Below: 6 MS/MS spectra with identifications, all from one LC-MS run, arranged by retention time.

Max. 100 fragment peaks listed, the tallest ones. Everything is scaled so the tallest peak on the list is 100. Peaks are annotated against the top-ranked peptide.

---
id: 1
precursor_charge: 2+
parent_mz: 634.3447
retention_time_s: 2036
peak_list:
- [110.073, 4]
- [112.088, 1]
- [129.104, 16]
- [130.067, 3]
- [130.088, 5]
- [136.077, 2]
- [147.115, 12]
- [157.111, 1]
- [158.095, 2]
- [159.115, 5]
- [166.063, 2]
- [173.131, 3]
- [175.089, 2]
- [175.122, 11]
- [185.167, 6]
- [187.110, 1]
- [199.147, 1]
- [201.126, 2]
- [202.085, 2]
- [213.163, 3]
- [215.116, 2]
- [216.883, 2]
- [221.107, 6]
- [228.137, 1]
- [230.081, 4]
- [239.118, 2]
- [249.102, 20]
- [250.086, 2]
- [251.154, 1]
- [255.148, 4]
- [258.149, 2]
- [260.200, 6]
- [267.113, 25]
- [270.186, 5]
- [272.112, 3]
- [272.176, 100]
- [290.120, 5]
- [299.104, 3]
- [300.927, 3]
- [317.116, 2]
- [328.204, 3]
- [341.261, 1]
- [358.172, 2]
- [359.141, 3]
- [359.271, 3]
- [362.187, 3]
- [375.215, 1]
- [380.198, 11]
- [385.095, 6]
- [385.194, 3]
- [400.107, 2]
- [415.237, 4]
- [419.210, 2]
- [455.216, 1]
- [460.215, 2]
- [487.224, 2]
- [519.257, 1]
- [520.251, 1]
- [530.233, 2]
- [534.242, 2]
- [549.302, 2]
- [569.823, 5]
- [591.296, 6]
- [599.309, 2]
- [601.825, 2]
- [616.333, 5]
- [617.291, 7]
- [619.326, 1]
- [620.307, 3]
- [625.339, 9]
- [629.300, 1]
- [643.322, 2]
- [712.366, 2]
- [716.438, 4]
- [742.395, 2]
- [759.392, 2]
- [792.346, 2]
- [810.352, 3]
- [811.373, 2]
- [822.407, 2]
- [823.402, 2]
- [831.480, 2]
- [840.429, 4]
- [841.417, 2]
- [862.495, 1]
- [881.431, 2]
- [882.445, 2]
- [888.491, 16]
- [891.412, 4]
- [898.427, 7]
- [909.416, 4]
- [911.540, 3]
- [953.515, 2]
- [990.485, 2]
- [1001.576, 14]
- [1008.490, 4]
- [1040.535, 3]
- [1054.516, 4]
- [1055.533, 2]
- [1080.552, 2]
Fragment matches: {"y1": 147.115, "y2": 260.200, "y3": 359.271, "y7": 716.438, "y9": 888.491, "y10": 1001.576, "y11 2+": 569.823, "b2": 267.113, "b3": 380.198, "b8": 810.352, "b9": 909.416, "b9 2+": 455.216, "b10": 1008.490, "y1-H2O": 129.104, "y1-NH3": 130.088, "y3-H2O": 341.261, "b2-H2O": 249.102, "b3-H2O": 362.187, "b4-H2O": 419.210, "b5-H2O": 534.242, "b8-H2O": 792.346, "b9-H2O": 891.412, "b10-H2O": 990.485, "a2": 239.118, "parent-H2O 2+": 625.339, "internal-GDG": 230.081, "internal-GDGS": 317.116, "imm H": 110.073}
ID: EHLGDGSNVVIK
Posterior probability: 99%
Share of listed intensity explained: 39%

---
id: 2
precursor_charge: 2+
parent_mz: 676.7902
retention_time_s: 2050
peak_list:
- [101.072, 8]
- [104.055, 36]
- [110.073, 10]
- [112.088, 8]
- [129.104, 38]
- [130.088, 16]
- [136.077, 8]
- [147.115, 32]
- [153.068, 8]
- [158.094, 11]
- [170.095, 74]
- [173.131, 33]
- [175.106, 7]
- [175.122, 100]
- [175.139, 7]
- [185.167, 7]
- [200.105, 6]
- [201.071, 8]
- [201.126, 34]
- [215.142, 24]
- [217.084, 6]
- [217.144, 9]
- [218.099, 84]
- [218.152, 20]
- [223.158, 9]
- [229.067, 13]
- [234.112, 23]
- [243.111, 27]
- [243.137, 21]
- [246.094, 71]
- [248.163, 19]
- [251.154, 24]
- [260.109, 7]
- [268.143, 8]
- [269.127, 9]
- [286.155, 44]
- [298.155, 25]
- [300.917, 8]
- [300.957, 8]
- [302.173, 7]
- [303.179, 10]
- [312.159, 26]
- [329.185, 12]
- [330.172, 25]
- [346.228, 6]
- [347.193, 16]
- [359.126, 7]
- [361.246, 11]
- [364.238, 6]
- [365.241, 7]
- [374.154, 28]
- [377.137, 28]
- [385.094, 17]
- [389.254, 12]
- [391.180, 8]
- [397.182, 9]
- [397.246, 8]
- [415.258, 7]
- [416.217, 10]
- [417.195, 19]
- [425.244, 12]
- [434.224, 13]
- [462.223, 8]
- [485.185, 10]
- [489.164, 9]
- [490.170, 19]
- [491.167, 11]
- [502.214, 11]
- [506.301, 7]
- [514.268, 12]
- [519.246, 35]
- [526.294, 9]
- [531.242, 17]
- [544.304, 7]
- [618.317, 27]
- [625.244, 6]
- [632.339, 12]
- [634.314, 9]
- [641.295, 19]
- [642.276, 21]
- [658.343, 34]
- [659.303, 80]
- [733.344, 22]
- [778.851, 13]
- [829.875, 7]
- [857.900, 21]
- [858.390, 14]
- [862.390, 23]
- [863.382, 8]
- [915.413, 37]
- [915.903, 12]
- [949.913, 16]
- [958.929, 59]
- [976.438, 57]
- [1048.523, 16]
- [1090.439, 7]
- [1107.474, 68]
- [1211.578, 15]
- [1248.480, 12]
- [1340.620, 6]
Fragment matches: {"y1": 147.115, "y2": 218.152, "y3": 347.193, "y4": 462.223, "y5": 519.246, "y6": 618.317, "y7": 733.344, "y8": 862.390, "y9": 976.438, "y10": 1107.474, "b2": 246.094, "b3": 377.137, "y1-H2O": 129.104, "y1-NH3": 130.088, "y2-NH3": 201.126, "y3-H2O": 329.185, "y3-NH3": 330.172, "y5-NH3": 502.214, "y10-NH3": 1090.439, "b2-NH3": 229.067, "b3-H2O": 359.126, "a2": 218.099, "imm M": 104.055}
ID: NMMNEDVGDEAK
Posterior probability: 90%
Share of listed intensity explained: 35%

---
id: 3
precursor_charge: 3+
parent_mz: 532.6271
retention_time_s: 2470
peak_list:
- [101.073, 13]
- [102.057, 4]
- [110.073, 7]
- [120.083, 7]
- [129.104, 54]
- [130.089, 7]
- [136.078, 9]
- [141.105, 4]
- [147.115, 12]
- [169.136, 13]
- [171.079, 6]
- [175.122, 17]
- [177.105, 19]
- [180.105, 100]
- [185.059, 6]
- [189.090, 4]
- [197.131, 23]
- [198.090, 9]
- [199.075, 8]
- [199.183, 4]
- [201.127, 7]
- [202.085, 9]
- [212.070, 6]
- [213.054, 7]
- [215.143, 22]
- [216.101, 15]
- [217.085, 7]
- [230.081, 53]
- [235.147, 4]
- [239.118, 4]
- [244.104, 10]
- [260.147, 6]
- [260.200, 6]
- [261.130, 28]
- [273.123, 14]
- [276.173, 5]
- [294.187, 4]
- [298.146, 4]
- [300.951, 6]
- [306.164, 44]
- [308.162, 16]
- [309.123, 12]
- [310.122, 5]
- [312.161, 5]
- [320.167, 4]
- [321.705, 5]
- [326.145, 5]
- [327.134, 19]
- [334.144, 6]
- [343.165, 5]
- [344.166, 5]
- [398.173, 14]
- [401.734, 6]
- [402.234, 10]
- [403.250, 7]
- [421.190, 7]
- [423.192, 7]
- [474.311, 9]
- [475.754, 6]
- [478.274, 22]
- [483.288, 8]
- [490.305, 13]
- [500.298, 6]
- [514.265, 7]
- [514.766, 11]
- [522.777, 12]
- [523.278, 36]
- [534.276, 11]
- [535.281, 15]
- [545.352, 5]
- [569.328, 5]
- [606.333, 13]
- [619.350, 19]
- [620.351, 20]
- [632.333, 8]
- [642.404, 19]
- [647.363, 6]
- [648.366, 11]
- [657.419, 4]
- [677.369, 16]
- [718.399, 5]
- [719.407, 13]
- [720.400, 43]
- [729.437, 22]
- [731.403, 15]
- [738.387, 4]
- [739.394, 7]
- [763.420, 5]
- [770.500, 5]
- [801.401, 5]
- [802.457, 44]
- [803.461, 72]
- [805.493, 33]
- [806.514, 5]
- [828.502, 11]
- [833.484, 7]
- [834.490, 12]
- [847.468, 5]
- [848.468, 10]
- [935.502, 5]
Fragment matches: {"y1": 175.122, "y4": 474.311, "y5": 545.352, "y6": 642.404, "y6 2+": 321.705, "y7": 729.437, "y8": 828.502, "y9 2+": 483.288, "y11 2+": 569.328, "y13 2+": 677.369, "b3-H2O": 312.161, "a1": 102.057, "a2": 215.143, "imm H": 110.073}
ID: ELSEATHVSPASIVR
Posterior probability: 90%
Share of listed intensity explained: 12%
Probably mixed in: DNLTETLTR (2+, m/z 531.78): b2 230.081, y2 276.173, b3 343.165, y4 490.305, y5 619.350, y6 720.400, y7 833.484

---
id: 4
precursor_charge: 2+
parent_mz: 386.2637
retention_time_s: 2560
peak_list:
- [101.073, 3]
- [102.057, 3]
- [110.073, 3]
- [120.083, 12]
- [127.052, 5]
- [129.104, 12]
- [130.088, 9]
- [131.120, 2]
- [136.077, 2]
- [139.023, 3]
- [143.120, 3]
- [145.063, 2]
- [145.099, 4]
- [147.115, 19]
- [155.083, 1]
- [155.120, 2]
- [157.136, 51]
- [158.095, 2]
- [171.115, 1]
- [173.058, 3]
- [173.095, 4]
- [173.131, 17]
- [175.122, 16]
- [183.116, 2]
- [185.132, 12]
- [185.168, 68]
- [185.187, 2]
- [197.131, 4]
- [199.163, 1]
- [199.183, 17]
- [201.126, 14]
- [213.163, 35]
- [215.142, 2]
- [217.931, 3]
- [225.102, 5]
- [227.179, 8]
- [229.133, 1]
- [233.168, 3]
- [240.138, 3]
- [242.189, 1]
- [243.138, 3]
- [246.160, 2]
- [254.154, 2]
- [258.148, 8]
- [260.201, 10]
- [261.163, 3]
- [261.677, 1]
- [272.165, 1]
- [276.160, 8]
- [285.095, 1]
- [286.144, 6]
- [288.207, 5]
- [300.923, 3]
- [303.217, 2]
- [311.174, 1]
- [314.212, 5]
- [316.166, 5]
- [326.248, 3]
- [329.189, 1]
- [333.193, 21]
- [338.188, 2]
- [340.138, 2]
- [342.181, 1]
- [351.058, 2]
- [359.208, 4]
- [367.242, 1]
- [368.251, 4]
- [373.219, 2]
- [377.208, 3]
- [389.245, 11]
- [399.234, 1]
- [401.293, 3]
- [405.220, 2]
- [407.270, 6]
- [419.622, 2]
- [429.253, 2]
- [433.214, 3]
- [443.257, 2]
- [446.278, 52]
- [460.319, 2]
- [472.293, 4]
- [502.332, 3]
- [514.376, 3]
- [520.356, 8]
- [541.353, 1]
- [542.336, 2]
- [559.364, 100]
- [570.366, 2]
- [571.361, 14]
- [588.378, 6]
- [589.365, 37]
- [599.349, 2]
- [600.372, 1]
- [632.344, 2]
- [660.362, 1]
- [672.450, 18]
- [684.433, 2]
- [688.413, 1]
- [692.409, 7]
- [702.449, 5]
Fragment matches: {"y1": 175.122, "y2": 246.160, "y3": 333.193, "y4": 446.278, "y5": 559.364, "y6": 672.450, "b2": 213.163, "b3": 326.248, "y1-NH3": 158.095, "y2-NH3": 229.133, "y3-NH3": 316.166, "y4-NH3": 429.253, "y5-H2O": 541.353, "y5-NH3": 542.336, "a2": 185.168, "internal-LS-CO": 173.131, "internal-LS-H2O": 183.116, "internal-LI-CO": 199.183, "internal-LS": 201.126, "internal-LI": 227.179, "internal-LSA-H2O": 254.154, "internal-LSA": 272.165, "internal-ILS": 314.212}
ID: VLILSAR
Posterior probability: 98%
Share of listed intensity explained: 51%

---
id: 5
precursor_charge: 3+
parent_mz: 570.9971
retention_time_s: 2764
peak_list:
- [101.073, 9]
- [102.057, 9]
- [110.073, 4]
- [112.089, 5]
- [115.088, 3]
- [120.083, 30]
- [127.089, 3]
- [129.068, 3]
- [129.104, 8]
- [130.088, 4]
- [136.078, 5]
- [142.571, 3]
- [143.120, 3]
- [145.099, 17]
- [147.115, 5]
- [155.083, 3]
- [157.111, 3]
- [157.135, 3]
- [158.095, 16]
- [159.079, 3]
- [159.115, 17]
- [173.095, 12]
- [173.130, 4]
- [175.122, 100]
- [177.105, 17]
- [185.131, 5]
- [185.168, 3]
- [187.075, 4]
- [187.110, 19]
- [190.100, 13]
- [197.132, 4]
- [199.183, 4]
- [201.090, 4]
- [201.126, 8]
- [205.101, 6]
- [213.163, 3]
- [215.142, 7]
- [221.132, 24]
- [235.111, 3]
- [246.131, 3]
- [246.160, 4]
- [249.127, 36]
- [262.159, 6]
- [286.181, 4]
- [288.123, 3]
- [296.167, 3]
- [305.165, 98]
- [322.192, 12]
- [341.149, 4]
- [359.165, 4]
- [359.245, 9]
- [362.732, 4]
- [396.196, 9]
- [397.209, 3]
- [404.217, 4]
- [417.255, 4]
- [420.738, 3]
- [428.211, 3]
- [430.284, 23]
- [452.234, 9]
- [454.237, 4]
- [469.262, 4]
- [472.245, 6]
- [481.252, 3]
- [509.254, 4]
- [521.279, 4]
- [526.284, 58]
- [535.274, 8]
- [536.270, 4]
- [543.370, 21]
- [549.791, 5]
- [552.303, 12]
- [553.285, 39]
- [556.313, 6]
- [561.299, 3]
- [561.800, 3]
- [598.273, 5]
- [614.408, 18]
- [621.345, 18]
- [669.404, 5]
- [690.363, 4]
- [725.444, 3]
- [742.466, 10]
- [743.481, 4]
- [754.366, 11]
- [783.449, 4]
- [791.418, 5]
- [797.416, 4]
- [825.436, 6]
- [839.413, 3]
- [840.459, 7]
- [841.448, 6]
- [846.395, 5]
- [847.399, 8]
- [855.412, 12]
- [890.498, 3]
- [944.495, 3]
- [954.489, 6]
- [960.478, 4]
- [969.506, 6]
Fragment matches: {"y1": 175.122, "y2": 246.160, "y3": 359.245, "y4": 430.284, "y5": 543.370, "y6": 614.408, "y7": 742.466, "b5": 556.313, "b6": 669.404, "b7": 783.449, "b8": 840.459, "b8 2+": 420.738, "b9": 969.506, "y1-H2O": 157.111, "y1-NH3": 158.095, "y7-NH3": 725.444, "imm Q": 101.073, "imm E": 102.057, "imm R-NH3": 112.089}
ID: KGLQELNGEQALALAR
Posterior probability: 99%
Share of listed intensity explained: 26%

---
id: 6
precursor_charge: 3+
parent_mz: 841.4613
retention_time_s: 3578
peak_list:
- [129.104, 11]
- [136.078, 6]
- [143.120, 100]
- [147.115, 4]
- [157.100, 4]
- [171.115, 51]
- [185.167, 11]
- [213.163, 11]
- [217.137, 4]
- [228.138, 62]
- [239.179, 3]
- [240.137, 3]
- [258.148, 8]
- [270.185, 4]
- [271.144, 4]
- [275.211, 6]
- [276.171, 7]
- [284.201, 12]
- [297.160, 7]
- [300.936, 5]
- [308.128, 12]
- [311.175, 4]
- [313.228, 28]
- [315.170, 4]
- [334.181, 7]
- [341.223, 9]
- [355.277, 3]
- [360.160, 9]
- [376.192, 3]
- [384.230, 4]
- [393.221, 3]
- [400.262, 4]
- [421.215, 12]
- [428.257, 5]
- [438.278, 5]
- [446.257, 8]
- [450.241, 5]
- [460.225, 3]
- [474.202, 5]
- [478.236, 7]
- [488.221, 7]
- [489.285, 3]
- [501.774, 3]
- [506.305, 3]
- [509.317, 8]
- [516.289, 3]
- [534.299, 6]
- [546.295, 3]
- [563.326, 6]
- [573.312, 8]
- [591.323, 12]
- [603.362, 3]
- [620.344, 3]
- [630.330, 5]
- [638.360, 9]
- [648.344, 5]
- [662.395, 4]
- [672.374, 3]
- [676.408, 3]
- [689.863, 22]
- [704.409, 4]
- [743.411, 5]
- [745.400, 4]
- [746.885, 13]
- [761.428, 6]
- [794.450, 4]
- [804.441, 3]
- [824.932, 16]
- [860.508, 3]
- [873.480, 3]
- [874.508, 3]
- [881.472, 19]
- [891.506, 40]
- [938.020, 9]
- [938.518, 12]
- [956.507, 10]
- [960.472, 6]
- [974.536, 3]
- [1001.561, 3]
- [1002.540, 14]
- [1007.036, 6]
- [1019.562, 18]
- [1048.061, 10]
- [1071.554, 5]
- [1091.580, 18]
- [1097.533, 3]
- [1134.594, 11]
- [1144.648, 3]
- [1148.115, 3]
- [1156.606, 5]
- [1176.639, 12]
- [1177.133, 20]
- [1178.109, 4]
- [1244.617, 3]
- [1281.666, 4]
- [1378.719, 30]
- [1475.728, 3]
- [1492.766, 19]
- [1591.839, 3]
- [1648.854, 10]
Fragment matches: {"y1": 147.115, "y2": 275.211, "y3": 438.278, "y4": 509.317, "y5": 638.360, "y7": 794.450, "y8": 891.506, "y8 2+": 446.257, "y9": 1019.562, "y10": 1134.594, "y11": 1281.666, "y12": 1378.719, "y12 2+": 689.863, "y13": 1492.766, "y13 2+": 746.885, "y14": 1591.839, "y15": 1648.854, "y15 2+": 824.932, "y16 2+": 881.472, "y17 2+": 938.020, "y19 2+": 1048.061, "y20 2+": 1091.580, "y21 2+": 1148.115, "y22 2+": 1176.639, "b2": 171.115, "b3": 228.138, "b4": 341.223, "b5": 428.257, "b7": 648.344, "b8": 761.428, "b9": 874.508, "b12": 1144.648, "y1-H2O": 129.104, "y5-H2O": 620.344, "y9-H2O": 1001.561, "y9-NH3": 1002.540, "y9-NH3 2+": 501.774, "y13-NH3": 1475.728, "b7-H2O": 630.330, "a2": 143.120, "a4": 313.228, "a5": 400.262, "internal-VG": 157.100, "internal-GLS-H2O": 240.137, "internal-GLS": 258.148, "internal-VGL": 270.185, "internal-GVN": 271.144, "internal-LLG": 284.201, "internal-SGY": 308.128, "internal-VNP": 311.175, "internal-GLSG": 315.170, "internal-GYL": 334.181, "internal-PFD": 360.160, "internal-LGVN": 384.230, "internal-LSGY": 421.215, "internal-NPFD": 474.202, "internal-PFDQ": 488.221, "imm Y": 136.078, "y17 2+ iso1": 938.518, "y22 2+ iso1": 1177.133}
ID: AVGLSGYLLGVNPFDQPGVEAYKK
Posterior probability: 99%
Share of listed intensity explained: 79%; Organism: Brochothrix thermosphacta

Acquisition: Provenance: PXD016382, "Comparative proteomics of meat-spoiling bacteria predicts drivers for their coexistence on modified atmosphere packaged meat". Sample conditions: material: bacterial cells; medium: meat simulation medium; time: exponential growth phase. The protein sample was treated with trypsin for digestion. Fragmentation by HCD; spectra measured on Q Exactive HF-X.